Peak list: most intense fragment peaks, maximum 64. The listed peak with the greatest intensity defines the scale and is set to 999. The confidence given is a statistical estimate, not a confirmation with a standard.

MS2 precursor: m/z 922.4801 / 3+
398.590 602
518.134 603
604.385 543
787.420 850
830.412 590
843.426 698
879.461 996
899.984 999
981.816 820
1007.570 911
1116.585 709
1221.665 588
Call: KGSFNPVTHIYTAQDVKEVIEYAR
Reliability: 60%
Observed mass: 2764.418 Da
Peaks accounted for:
830.412 b15^2
879.461 y7
1007.570 y8
1116.585 y19^2
1221.665 y10

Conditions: The sample was taken from Mus musculus. The peptides result from digestion with trypsin. Recorded with HCD fragmentation (instrument: Orbitrap Exploris 480).